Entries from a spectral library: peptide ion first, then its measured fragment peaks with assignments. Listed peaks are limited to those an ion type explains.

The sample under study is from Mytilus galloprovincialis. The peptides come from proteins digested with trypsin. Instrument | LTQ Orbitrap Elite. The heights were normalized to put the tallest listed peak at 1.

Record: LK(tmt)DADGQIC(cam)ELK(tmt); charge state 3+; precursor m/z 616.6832
101.071[0.19] "imm(Q)"
102.054[0.16] "imm(E)"
133.043[0.17] "imm(C(cam))"
230.170[0.91] "cleaved tag"
376.275[1.00] "y1"
471.349[0.20] "b2"
489.359[0.65] "y2"
586.377[0.61] "b3"
618.403[0.44] "y3"
657.416[0.21] "b4"
659.355[0.13] "internal-K(tmt)DAD"
772.440[0.52] "b5"
778.433[0.81] "y4"
829.462[0.23] "b6"
891.520[0.11] "y5"
929.523[0.27] "a7"
957.521[0.39] "b7"
P(correct): 99%

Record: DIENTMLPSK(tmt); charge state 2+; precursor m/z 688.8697
201.124[0.51] "a2"
229.118[0.12] "b2"
230.170[0.28] "cleaved tag"
327.130[0.12] "internal-ENT-H2O"
330.167[0.02] "a3"
345.140[0.07] "internal-ENT"
358.161[0.07] "b3"
376.275[0.24] "y1"
463.307[0.13] "y2"
542.353[0.02] "y3-H2O"
555.240[0.04] "b5-H2O"
560.360[1.00] "y3"
573.250[0.05] "b5"
673.445[0.19] "y4"
804.480[0.04] "y5"
P(correct): 99%

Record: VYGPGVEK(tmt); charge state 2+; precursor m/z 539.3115
136.076[0.76] "imm(Y)"
212.103[0.23] "internal-GPG"
230.170[0.61] "cleaved tag"
235.144[0.30] "a2"
254.149[0.08] "internal-PGV"
263.138[0.06] "b2"
320.160[0.05] "b3"
376.275[0.56] "y1"
487.305[0.10] "y2-H2O"
505.318[1.00] "y2"
573.307[0.07] "b6"
604.386[0.33] "y3"
643.400[0.06] "y4-H2O"
661.408[0.95] "y4"
758.458[0.08] "y5"
815.484[0.23] "y6"
P(correct): 99%